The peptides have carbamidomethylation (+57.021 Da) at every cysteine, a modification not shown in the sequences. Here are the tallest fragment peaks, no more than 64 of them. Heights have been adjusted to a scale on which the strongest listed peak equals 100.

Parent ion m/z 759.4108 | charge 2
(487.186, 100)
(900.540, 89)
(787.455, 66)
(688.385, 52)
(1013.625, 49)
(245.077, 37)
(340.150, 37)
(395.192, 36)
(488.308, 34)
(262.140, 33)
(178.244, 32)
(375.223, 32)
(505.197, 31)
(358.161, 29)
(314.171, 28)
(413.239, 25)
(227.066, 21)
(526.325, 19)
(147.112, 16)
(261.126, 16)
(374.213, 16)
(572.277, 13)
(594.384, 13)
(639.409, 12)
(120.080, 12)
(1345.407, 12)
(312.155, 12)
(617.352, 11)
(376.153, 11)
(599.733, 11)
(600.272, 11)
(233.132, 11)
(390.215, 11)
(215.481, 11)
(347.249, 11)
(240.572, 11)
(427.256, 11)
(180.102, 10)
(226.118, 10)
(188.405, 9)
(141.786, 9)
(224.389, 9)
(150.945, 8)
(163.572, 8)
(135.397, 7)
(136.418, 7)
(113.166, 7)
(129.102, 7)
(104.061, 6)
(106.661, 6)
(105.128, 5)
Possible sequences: {"EDLM[Oxidation]ILVAELIDK": "very strong"}
Elemental formula: C67H116N14O23S
Calculated mass: 1516.8058 Da
Share of listed intensity explained: 71%
Bonds covered: 11 of 12
Protein match: Serine hydroxymethyltransferase (glyA, A0A0T7ANI8)
Precursor neutral mass: 1516.807 Da
Marked peaks: y1-H2O at 129.102 | y1 at 147.112 | b2-H2O at 227.066 | internal LM[Oxidation]-CO at 233.132 | b2 at 245.077 | internal LM[Oxidation] at 261.126 | y2 at 262.140 | internal AEL at 314.171 | b3-H2O at 340.150 | b3 at 358.161 | internal LM[Oxidation]I at 374.213 | y3 at 375.223 | internal DLM[Oxidation] at 376.153 | internal LVAE at 413.239 | internal AELI at 427.256 | b4-H2O at 487.186 | y4 at 488.308 | b4 at 505.197 | b5-H2O at 600.272 | y5 at 617.352 | y6 at 688.385 | y7 at 787.455 | y8 at 900.540 | y9 at 1013.625

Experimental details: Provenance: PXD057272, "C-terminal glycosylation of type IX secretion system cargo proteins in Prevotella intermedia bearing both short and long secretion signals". Sample: Prevotella intermedia ATCC 25611 = DSM 20706. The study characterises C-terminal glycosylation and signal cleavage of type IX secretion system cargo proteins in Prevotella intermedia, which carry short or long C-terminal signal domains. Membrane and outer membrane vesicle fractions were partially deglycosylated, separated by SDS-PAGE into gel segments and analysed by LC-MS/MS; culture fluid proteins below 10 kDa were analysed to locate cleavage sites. Experimental condition: strain: ATCC 25611; medium: brain-heart infusion and tryptic soy broth with hemin, vitamin K and cysteine; time: 24 h growth. Peptides were produced with trypsin as the protease. Which instrument? Orbitrap Fusion Lumos.